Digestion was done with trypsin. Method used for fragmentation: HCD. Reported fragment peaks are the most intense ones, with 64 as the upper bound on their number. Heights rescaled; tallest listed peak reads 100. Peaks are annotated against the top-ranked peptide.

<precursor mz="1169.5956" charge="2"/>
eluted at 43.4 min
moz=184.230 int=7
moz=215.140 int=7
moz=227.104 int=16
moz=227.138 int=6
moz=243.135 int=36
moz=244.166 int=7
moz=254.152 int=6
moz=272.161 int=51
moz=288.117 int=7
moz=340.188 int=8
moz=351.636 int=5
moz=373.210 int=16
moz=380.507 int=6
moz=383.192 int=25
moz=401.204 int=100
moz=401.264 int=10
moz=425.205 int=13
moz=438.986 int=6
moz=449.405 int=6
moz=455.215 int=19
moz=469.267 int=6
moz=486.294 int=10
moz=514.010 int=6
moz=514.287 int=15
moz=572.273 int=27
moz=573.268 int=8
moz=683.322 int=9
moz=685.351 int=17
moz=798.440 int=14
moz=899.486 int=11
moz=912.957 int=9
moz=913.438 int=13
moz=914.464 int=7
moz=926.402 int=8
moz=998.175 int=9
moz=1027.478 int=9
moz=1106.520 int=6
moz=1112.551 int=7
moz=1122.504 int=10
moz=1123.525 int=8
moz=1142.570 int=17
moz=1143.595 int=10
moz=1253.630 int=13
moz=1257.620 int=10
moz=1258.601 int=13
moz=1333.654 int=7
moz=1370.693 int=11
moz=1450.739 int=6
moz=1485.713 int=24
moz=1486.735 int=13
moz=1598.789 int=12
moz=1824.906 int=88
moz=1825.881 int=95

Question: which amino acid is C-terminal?
Residue: lysine (K).

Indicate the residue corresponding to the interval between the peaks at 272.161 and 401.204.
Measured gap 129.043 versus residue mass 129.043: a match to glutamate (E).

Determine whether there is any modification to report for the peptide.
The answer is no.

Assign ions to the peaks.
y3 +YDK = 425.205, y4 +F = 572.273, y5 +I = 685.351, y6 +L = 798.440, y7 +T = 899.486, y9 +NE = 1142.570, y10 +D = 1257.620, y11 +I = 1370.693, y12 +D = 1485.713, y13 +I = 1598.789, y15 +PE = 1824.906, y15++ = 912.957, b3 +SAI = 272.161, b4 +E = 401.204, b5 +I = 514.287, b3-H2O = 254.152, b4-H2O = 383.192, a3 = 244.166, a4 = 373.210, a5 = 486.294, internal TL = 215.140, internal PE = 227.104, internal IE = 243.135, internal EIP = 340.188, internal PEID = 455.215, internal PEIDID = 683.322

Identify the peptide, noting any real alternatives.
SAIEIPEIDIDNETLIFYDK (secure)

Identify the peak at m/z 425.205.
Ion y3 is the peak at m/z 425.205: the last 3 residues (YDK), charge 1+.

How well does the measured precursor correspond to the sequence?
With a calculated m/z of 1169.5887, the error comes to +5.9 ppm.

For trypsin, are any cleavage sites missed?
Count: 0.